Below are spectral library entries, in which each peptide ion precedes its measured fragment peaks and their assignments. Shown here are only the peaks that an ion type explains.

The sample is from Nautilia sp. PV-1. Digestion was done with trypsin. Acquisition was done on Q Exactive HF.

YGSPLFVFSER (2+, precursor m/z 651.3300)
102.05 66 immonium E
120.08 275 immonium F
136.08 793 immonium Y
175.12 186 y1+
183.15 440 internal-PL-CO
193.10 58 a2+
211.14 266 internal-PL
221.09 404 b2+
235.11 76 internal-FS
280.16 267 internal-SPL-H2O
298.18 58 internal-SPL
358.21 71 internal-PLF
391.19 72 y3+
497.77 101 y8++
538.26 290 y4+
637.33 405 y5+
784.40 999 y6+
897.48 263 y7+
994.53 535 y8+
1081.56 93 y9+
Assignment confidence: 99%

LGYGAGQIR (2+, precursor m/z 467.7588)
136.08 873 immonium Y
143.12 65 a2+
171.11 93 b2+
175.12 133 y1+
186.09 27 internal-GQ
193.10 127 internal-GY-CO
221.09 113 internal-GY
271.18 36 y2-NH3+
278.11 42 internal-GYG
288.20 24 y2+
314.15 32 internal-GAGQ
349.15 20 internal-GYGA
374.19 41 y7-NH3++
382.70 23 y7++
399.23 23 y3-NH3+
416.26 24 y3+
456.25 21 y4-NH3+
473.28 245 y4+
544.32 241 y5+
584.31 37 y6-NH3+
601.34 999 y6+
764.40 273 y7+
804.40 29 y8-NH3+
821.42 708 y8+
Assignment confidence: 99%

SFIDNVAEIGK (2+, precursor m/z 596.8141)
120.08 208 immonium F
129.10 203 y1-H2O+
130.09 53 y1-NH3+
147.11 132 y1+
204.13 209 y2+
207.11 999 a2+
214.12 40 internal-NV
235.11 408 b2+
300.15 47 internal-VAE
317.22 197 y3+
329.14 76 internal-DNV
343.16 43 internal-IDN
400.18 53 internal-DNVA
446.26 45 y4+
517.30 189 y5+
616.36 62 y6+
730.41 76 y7+
845.44 260 y8+
958.52 229 y9+
Assignment confidence: 99%